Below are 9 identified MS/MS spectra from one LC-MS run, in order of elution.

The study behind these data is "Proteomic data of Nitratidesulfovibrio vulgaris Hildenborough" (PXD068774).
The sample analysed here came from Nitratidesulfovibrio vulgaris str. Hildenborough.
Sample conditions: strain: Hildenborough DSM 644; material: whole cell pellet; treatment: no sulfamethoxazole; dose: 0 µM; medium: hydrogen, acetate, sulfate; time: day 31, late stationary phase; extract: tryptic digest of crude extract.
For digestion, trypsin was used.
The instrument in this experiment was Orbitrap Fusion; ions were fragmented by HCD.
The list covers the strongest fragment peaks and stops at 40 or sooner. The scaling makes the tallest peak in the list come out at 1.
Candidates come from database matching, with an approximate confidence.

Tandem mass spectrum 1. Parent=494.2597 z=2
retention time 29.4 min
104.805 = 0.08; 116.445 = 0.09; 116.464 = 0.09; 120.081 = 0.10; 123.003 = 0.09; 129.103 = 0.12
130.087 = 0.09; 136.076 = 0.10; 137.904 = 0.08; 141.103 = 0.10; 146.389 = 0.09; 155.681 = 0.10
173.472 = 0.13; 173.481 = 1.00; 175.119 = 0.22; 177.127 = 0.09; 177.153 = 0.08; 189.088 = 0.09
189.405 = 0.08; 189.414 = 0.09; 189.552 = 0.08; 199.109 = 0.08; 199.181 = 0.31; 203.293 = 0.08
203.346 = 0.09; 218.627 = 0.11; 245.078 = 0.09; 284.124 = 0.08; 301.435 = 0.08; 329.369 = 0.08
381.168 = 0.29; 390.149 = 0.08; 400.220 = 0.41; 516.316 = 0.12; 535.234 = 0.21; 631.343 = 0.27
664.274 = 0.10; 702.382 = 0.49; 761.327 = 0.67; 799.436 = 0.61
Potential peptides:
1. STPADVLER | 0.99
Organism: Nitratidesulfovibrio vulgaris
Fragment matches:
104.805 = 0.08 ?; 116.445 = 0.09 ?; 116.464 = 0.09 ?; 120.081 = 0.10 ?; 123.003 = 0.09 ?; 129.103 = 0.12 ?
130.087 = 0.09 ?; 136.076 = 0.10 ?; 137.904 = 0.08 ?; 141.103 = 0.10 ?; 146.389 = 0.09 ?; 155.681 = 0.10 ?
173.472 = 0.13 ?; 173.481 = 1.00 ?; 175.119 = 0.22 y1; 177.127 = 0.09 ?; 177.153 = 0.08 ?; 189.088 = 0.09 b2
189.405 = 0.08 ?; 189.414 = 0.09 ?; 189.552 = 0.08 ?; 199.109 = 0.08 ?; 199.181 = 0.31 ?; 203.293 = 0.08 ?
203.346 = 0.09 ?; 218.627 = 0.11 ?; 245.078 = 0.09 ?; 284.124 = 0.08 internal PAD; 301.435 = 0.08 ?; 329.369 = 0.08 ?
381.168 = 0.29 ?; 390.149 = 0.08 ?; 400.220 = 0.41 y7^2; 516.316 = 0.12 y4; 535.234 = 0.21 ?; 631.343 = 0.27 y5
664.274 = 0.10 ?; 702.382 = 0.49 y6; 761.327 = 0.67 ?; 799.436 = 0.61 y7

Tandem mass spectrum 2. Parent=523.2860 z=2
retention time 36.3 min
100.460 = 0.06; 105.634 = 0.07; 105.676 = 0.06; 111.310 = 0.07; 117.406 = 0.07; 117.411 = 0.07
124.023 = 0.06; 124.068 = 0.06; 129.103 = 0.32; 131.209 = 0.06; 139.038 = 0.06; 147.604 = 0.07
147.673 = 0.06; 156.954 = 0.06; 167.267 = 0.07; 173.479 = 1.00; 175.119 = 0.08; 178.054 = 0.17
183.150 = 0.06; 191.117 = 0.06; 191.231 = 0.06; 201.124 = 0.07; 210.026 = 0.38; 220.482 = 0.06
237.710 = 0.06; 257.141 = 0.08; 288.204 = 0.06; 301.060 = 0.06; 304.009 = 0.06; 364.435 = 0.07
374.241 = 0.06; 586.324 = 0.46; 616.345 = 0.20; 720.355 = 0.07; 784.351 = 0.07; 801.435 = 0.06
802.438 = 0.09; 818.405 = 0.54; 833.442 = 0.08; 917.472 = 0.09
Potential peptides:
1. KVSDGVGVER | 0.99
Organism: Nitratidesulfovibrio vulgaris
Fragment matches:
100.460 = 0.06 ?; 105.634 = 0.07 ?; 105.676 = 0.06 ?; 111.310 = 0.07 ?; 117.406 = 0.07 ?; 117.411 = 0.07 ?
124.023 = 0.06 ?; 124.068 = 0.06 ?; 129.103 = 0.32 ?; 131.209 = 0.06 ?; 139.038 = 0.06 ?; 147.604 = 0.07 ?
147.673 = 0.06 ?; 156.954 = 0.06 ?; 167.267 = 0.07 ?; 173.479 = 1.00 ?; 175.119 = 0.08 y1; 178.054 = 0.17 ?
183.150 = 0.06 ?; 191.117 = 0.06 ?; 191.231 = 0.06 ?; 201.124 = 0.07 ?; 210.026 = 0.38 ?; 220.482 = 0.06 ?
237.710 = 0.06 ?; 257.141 = 0.08 ?; 288.204 = 0.06 ?; 301.060 = 0.06 ?; 304.009 = 0.06 ?; 364.435 = 0.07 ?
374.241 = 0.06 ?; 586.324 = 0.46 b6; 616.345 = 0.20 y6; 720.355 = 0.07 ?; 784.351 = 0.07 ?; 801.435 = 0.06 ?
802.438 = 0.09 ?; 818.405 = 0.54 y8; 833.442 = 0.08 ?; 917.472 = 0.09 y9

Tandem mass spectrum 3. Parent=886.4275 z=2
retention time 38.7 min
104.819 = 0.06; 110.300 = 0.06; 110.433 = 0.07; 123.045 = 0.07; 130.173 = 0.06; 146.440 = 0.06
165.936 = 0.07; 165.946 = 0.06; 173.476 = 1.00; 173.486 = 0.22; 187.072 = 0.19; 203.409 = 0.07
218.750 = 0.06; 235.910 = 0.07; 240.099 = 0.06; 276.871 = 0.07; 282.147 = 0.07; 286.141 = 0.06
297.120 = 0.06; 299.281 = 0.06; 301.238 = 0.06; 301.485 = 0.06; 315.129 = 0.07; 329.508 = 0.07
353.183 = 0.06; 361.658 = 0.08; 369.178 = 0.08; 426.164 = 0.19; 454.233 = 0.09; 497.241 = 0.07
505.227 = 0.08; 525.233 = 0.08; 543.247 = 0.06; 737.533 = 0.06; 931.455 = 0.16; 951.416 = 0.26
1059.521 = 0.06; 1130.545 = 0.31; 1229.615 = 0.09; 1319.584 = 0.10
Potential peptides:
1. EQGEVVAQANAAVDADGK | 0.90
Organism: Nitratidesulfovibrio vulgaris
Fragment matches:
104.819 = 0.06 ?; 110.300 = 0.06 ?; 110.433 = 0.07 ?; 123.045 = 0.07 ?; 130.173 = 0.06 ?; 146.440 = 0.06 ?
165.936 = 0.07 ?; 165.946 = 0.06 ?; 173.476 = 1.00 ?; 173.486 = 0.22 ?; 187.072 = 0.19 ?; 203.409 = 0.07 ?
218.750 = 0.06 ?; 235.910 = 0.07 ?; 240.099 = 0.06 b2-H2O; 276.871 = 0.07 ?; 282.147 = 0.07 ?; 286.141 = 0.06 internal GEV
297.120 = 0.06 b3-H2O; 299.281 = 0.06 ?; 301.238 = 0.06 ?; 301.485 = 0.06 ?; 315.129 = 0.07 b3; 329.508 = 0.07 ?
353.183 = 0.06 ?; 361.658 = 0.08 ?; 369.178 = 0.08 ?; 426.164 = 0.19 b4-H2O; 454.233 = 0.09 ?; 497.241 = 0.07 ?
505.227 = 0.08 y5; 525.233 = 0.08 b5-H2O; 543.247 = 0.06 b5; 737.533 = 0.06 ?; 931.455 = 0.16 y10; 951.416 = 0.26 ?
1059.521 = 0.06 y11; 1130.545 = 0.31 y12; 1229.615 = 0.09 y13; 1319.584 = 0.10 ?

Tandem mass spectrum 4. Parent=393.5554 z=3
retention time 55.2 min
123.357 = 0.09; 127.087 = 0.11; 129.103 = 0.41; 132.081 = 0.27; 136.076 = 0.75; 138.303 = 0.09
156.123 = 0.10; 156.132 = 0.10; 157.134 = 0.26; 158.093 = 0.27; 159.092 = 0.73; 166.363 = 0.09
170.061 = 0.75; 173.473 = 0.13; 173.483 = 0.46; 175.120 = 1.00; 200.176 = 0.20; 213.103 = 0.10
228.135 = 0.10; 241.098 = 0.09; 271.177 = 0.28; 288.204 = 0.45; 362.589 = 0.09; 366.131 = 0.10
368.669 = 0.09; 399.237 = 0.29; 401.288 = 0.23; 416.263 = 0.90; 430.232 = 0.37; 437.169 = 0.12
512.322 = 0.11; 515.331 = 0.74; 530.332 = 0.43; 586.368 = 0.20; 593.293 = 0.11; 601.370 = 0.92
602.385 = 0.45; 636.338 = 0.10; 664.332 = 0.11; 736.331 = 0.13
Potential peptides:
1. KVSDYAVQLR | 0.99
Organism: Nitratidesulfovibrio vulgaris
Fragment matches:
123.357 = 0.09 ?; 127.087 = 0.11 ?; 129.103 = 0.41 ?; 132.081 = 0.27 ?; 136.076 = 0.75 immonium Y; 138.303 = 0.09 ?
156.123 = 0.10 ?; 156.132 = 0.10 ?; 157.134 = 0.26 ?; 158.093 = 0.27 y1-NH3; 159.092 = 0.73 ?; 166.363 = 0.09 ?
170.061 = 0.75 ?; 173.473 = 0.13 ?; 173.483 = 0.46 ?; 175.120 = 1.00 y1; 200.176 = 0.20 a2; 213.103 = 0.10 ?
228.135 = 0.10 internal VQ; 241.098 = 0.09 ?; 271.177 = 0.28 y2-NH3; 288.204 = 0.45 y2; 362.589 = 0.09 ?; 366.131 = 0.10 internal SDY
368.669 = 0.09 ?; 399.237 = 0.29 y3-NH3; 401.288 = 0.23 ?; 416.263 = 0.90 y3; 430.232 = 0.37 b4; 437.169 = 0.12 internal SDYA
512.322 = 0.11 ?; 515.331 = 0.74 y4; 530.332 = 0.43 ?; 586.368 = 0.20 y5; 593.293 = 0.11 b5; 601.370 = 0.92 ?
602.385 = 0.45 ?; 636.338 = 0.10 a6; 664.332 = 0.11 b6; 736.331 = 0.13 ?

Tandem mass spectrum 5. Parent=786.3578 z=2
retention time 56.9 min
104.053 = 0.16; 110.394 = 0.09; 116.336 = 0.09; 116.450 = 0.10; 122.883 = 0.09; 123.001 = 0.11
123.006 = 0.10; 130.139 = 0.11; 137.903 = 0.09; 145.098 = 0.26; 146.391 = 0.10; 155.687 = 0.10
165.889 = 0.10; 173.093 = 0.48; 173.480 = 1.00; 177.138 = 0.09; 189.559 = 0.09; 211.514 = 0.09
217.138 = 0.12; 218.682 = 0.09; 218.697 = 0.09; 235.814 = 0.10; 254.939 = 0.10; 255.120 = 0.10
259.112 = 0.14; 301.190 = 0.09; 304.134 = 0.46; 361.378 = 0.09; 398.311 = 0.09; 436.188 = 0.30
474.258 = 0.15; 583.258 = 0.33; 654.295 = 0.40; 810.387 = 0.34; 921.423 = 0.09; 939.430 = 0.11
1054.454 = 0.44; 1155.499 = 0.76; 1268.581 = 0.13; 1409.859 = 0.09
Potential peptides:
1. TAMLTDEGVAFC[Carbamidomethyl]EK | 0.99
Organism: Nitratidesulfovibrio vulgaris
Fragment matches:
104.053 = 0.16 immonium M; 110.394 = 0.09 ?; 116.336 = 0.09 ?; 116.450 = 0.10 ?; 122.883 = 0.09 ?; 123.001 = 0.11 ?
123.006 = 0.10 ?; 130.139 = 0.11 ?; 137.903 = 0.09 ?; 145.098 = 0.26 a2; 146.391 = 0.10 ?; 155.687 = 0.10 ?
165.889 = 0.10 ?; 173.093 = 0.48 b2; 173.480 = 1.00 ?; 177.138 = 0.09 ?; 189.559 = 0.09 ?; 211.514 = 0.09 ?
217.138 = 0.12 ?; 218.682 = 0.09 ?; 218.697 = 0.09 ?; 235.814 = 0.10 ?; 254.939 = 0.10 ?; 255.120 = 0.10 ?
259.112 = 0.14 ?; 301.190 = 0.09 ?; 304.134 = 0.46 b3; 361.378 = 0.09 ?; 398.311 = 0.09 ?; 436.188 = 0.30 y3
474.258 = 0.15 ?; 583.258 = 0.33 y4; 654.295 = 0.40 y5; 810.387 = 0.34 y7; 921.423 = 0.09 y8-H2O; 939.430 = 0.11 y8
1054.454 = 0.44 y9; 1155.499 = 0.76 y10; 1268.581 = 0.13 y11; 1409.859 = 0.09 ?

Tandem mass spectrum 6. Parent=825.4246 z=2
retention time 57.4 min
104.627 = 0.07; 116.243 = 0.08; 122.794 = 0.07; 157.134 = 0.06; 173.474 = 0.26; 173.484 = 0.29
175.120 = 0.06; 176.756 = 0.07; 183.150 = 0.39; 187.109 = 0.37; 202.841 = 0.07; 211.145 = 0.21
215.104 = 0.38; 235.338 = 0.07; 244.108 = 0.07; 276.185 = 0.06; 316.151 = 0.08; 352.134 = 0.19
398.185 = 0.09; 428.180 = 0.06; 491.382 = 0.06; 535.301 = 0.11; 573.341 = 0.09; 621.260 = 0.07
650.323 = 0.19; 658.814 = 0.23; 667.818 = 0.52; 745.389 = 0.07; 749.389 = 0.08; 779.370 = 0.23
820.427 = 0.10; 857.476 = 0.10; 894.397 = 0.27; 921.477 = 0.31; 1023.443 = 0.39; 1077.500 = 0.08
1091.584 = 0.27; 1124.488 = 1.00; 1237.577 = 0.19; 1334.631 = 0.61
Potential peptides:
1. IAGTSEGITAVQM[Oxidation]DIK | 0.90
Organism: Nitratidesulfovibrio vulgaris
Fragment matches:
104.627 = 0.07 ?; 116.243 = 0.08 ?; 122.794 = 0.07 ?; 157.134 = 0.06 a2; 173.474 = 0.26 ?; 173.484 = 0.29 ?
175.120 = 0.06 ?; 176.756 = 0.07 ?; 183.150 = 0.39 ?; 187.109 = 0.37 ?; 202.841 = 0.07 ?; 211.145 = 0.21 ?
215.104 = 0.38 ?; 235.338 = 0.07 ?; 244.108 = 0.07 ?; 276.185 = 0.06 ?; 316.151 = 0.08 ?; 352.134 = 0.19 ?
398.185 = 0.09 ?; 428.180 = 0.06 ?; 491.382 = 0.06 ?; 535.301 = 0.11 ?; 573.341 = 0.09 ?; 621.260 = 0.07 ?
650.323 = 0.19 y5; 658.814 = 0.23 ?; 667.818 = 0.52 ?; 745.389 = 0.07 ?; 749.389 = 0.08 y6; 779.370 = 0.23 ?
820.427 = 0.10 y7; 857.476 = 0.10 y8-CH4SO; 894.397 = 0.27 ?; 921.477 = 0.31 y8; 1023.443 = 0.39 ?; 1077.500 = 0.08 ?
1091.584 = 0.27 y10; 1124.488 = 1.00 ?; 1237.577 = 0.19 ?; 1334.631 = 0.61 ?
Apparently also in the isolation window: DVTPLTEDEDAAFAR (2+, m/z 825.39): y1 175.12, b2 215.10, b3 316.15, y5 535.30, y7 779.37, y8 894.40, y9 1023.44, y10 1124.49, y11 1237.58, y12 1334.63

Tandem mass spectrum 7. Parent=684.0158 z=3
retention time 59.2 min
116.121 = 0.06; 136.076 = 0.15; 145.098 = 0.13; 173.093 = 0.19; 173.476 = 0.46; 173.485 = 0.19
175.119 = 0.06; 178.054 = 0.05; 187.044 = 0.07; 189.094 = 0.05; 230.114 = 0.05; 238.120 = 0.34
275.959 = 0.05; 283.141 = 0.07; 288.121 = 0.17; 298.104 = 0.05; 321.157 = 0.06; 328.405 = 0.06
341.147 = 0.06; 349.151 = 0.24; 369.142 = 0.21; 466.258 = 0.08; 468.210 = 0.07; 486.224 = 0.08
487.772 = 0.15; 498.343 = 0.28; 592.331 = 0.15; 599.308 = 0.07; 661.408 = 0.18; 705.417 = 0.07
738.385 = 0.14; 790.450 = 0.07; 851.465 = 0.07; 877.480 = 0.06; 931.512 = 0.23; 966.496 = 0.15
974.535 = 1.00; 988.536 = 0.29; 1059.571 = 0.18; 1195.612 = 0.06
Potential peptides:
1. EADAVIYTQAGPEISVASTK | 0.90
Organism: Nitratidesulfovibrio vulgaris
Fragment matches:
116.121 = 0.06 ?; 136.076 = 0.15 immonium Y; 145.098 = 0.13 ?; 173.093 = 0.19 a2; 173.476 = 0.46 ?; 173.485 = 0.19 ?
175.119 = 0.06 ?; 178.054 = 0.05 ?; 187.044 = 0.07 ?; 189.094 = 0.05 ?; 230.114 = 0.05 ?; 238.120 = 0.34 ?
275.959 = 0.05 ?; 283.141 = 0.07 ?; 288.121 = 0.17 a3; 298.104 = 0.05 b3-H2O; 321.157 = 0.06 ?; 328.405 = 0.06 ?
341.147 = 0.06 ?; 349.151 = 0.24 ?; 369.142 = 0.21 b4-H2O; 466.258 = 0.08 y9^2; 468.210 = 0.07 b5-H2O; 486.224 = 0.08 b5
487.772 = 0.15 ?; 498.343 = 0.28 ?; 592.331 = 0.15 y6; 599.308 = 0.07 b6; 661.408 = 0.18 ?; 705.417 = 0.07 y7
738.385 = 0.14 ?; 790.450 = 0.07 ?; 851.465 = 0.07 ?; 877.480 = 0.06 ?; 931.512 = 0.23 y9; 966.496 = 0.15 ?
974.535 = 1.00 ?; 988.536 = 0.29 y10; 1059.571 = 0.18 y11; 1195.612 = 0.06 ?

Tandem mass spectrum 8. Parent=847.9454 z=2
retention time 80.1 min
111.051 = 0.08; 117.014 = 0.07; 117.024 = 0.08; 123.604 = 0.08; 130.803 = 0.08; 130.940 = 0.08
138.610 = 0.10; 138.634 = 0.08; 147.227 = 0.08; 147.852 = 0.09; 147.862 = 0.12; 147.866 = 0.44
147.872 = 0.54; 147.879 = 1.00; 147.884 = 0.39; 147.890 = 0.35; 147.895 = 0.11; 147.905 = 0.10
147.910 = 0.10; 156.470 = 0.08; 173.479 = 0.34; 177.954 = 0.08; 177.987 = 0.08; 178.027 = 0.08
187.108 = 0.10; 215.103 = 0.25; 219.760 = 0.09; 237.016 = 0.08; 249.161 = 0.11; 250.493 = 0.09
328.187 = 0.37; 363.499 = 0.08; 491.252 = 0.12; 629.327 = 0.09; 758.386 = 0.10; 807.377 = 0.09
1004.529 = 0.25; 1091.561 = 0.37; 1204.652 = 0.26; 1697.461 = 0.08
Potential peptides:
1. DVLYLSGEESLTQLK | 0.90
Organism: Nitratidesulfovibrio vulgaris
Fragment matches:
111.051 = 0.08 ?; 117.014 = 0.07 ?; 117.024 = 0.08 ?; 123.604 = 0.08 ?; 130.803 = 0.08 ?; 130.940 = 0.08 ?
138.610 = 0.10 ?; 138.634 = 0.08 ?; 147.227 = 0.08 ?; 147.852 = 0.09 ?; 147.862 = 0.12 ?; 147.866 = 0.44 ?
147.872 = 0.54 ?; 147.879 = 1.00 ?; 147.884 = 0.39 ?; 147.890 = 0.35 ?; 147.895 = 0.11 ?; 147.905 = 0.10 ?
147.910 = 0.10 ?; 156.470 = 0.08 ?; 173.479 = 0.34 ?; 177.954 = 0.08 ?; 177.987 = 0.08 ?; 178.027 = 0.08 ?
187.108 = 0.10 a2; 215.103 = 0.25 b2; 219.760 = 0.09 ?; 237.016 = 0.08 ?; 249.161 = 0.11 ?; 250.493 = 0.09 ?
328.187 = 0.37 b3; 363.499 = 0.08 ?; 491.252 = 0.12 b4; 629.327 = 0.09 ?; 758.386 = 0.10 ?; 807.377 = 0.09 ?
1004.529 = 0.25 y9; 1091.561 = 0.37 y10; 1204.652 = 0.26 y11; 1697.461 = 0.08 ?

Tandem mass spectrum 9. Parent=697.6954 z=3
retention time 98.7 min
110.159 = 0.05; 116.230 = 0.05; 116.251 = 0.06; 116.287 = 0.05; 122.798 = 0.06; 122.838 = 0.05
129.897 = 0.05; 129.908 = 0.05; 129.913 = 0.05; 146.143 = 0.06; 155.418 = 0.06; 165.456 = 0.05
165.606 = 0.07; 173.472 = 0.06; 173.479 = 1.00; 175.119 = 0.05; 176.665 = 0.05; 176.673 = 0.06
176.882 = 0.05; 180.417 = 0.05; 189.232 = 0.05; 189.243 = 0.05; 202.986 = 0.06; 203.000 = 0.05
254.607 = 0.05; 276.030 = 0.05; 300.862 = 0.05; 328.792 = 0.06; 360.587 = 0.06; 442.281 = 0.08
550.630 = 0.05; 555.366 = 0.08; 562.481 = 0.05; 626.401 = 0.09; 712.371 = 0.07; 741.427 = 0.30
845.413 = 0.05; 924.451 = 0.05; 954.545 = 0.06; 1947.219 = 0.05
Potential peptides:
1. VSFELPEYTANVDALGPLR | 0.90
Organism: Nitratidesulfovibrio vulgaris
Fragment matches:
110.159 = 0.05 ?; 116.230 = 0.05 ?; 116.251 = 0.06 ?; 116.287 = 0.05 ?; 122.798 = 0.06 ?; 122.838 = 0.05 ?
129.897 = 0.05 ?; 129.908 = 0.05 ?; 129.913 = 0.05 ?; 146.143 = 0.06 ?; 155.418 = 0.06 ?; 165.456 = 0.05 ?
165.606 = 0.07 ?; 173.472 = 0.06 ?; 173.479 = 1.00 ?; 175.119 = 0.05 y1; 176.665 = 0.05 ?; 176.673 = 0.06 ?
176.882 = 0.05 ?; 180.417 = 0.05 ?; 189.232 = 0.05 ?; 189.243 = 0.05 ?; 202.986 = 0.06 ?; 203.000 = 0.05 ?
254.607 = 0.05 ?; 276.030 = 0.05 ?; 300.862 = 0.05 ?; 328.792 = 0.06 ?; 360.587 = 0.06 ?; 442.281 = 0.08 y4
550.630 = 0.05 ?; 555.366 = 0.08 y5; 562.481 = 0.05 ?; 626.401 = 0.09 y6; 712.371 = 0.07 ?; 741.427 = 0.30 y7
845.413 = 0.05 ?; 924.451 = 0.05 ?; 954.545 = 0.06 y9; 1947.219 = 0.05 ?